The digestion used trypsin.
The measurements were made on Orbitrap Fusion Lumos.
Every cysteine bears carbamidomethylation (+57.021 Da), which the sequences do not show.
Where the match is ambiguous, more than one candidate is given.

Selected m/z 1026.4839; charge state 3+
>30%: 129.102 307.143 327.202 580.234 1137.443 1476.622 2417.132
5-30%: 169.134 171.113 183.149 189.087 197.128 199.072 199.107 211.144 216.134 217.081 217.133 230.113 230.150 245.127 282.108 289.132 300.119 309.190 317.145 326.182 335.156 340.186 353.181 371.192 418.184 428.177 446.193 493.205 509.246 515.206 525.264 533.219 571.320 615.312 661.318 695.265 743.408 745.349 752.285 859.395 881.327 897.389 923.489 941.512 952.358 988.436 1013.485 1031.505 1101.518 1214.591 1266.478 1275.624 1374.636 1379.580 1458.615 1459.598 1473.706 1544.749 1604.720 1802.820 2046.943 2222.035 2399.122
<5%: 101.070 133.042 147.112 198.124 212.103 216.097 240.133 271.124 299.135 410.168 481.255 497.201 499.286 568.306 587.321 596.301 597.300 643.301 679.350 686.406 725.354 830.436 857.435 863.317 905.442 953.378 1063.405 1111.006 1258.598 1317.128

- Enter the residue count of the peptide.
  Residues: 29.

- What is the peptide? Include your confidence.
  1. DTTQSKPVSSPFPTKPLEGQAEGDSGECK: 0.99

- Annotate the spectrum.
  y14 at 1476.622, y1-H2O at 129.102, internal-PTK at 327.202, y23 at 2417.132, y5 at 580.234, y2 at 307.143, y11 at 1137.443, y7 at 752.285, y17 at 1802.820, b3-H2O at 300.119, b12 at 1275.624, y9 at 952.358, y8 at 881.327, b5 at 533.219, internal-TQ at 230.113, y19 at 2046.943, b2 at 217.081, internal-PT at 199.107, b14 at 1473.706, internal-TQS at 317.145, y12 at 1266.478, internal-SK at 216.134, y5-NH3^2+ at 282.108, y15 at 1604.720, b5-H2O at 515.206, a2 at 189.087, y4 at 493.205, internal-PVSSPF at 615.312, internal-TK at 230.150, b10 at 1031.505, b10-H2O at 1013.485, internal-PVSS at 371.192, y23-H2O at 2399.122, internal-PF at 245.127, b2-H2O at 199.072, internal-PV-CO at 169.134, y14-NH3 at 1459.598, internal-PT-CO at 171.113, internal-PL-CO at 183.149, internal-PLE at 340.186, y13 at 1379.580, internal-PFPTK at 571.320, b4 at 446.193, internal-PTK-H2O at 309.190, internal-PF-CO at 217.133, internal-PL at 211.144, y6 at 695.265, b6 at 661.318, y2-H2O at 289.132, internal-PLEGQ at 525.264, internal-PV at 197.128, y14-H2O at 1458.615, b4-H2O at 428.177, y21^2+ at 1111.006, b8 at 857.435, y1 at 147.112, internal-TQS-H2O at 299.135, immonium Q at 101.070, internal-QS at 216.097, b6-H2O at 643.301, y8-H2O at 863.317, y10-NH3 at 1063.405, b12-NH3 at 1258.598, internal-PLEGQA at 596.301, immonium C(cam) at 133.042, internal-TQ-H2O at 212.103, internal-SK-H2O at 198.124

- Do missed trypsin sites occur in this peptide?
  None present.

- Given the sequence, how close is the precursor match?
  Compared with the calculated m/z (1026.4838), the error amounts to +0.1 ppm.

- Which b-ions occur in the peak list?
  b2, b4, b5, b6, b8, b10, b12 and b14.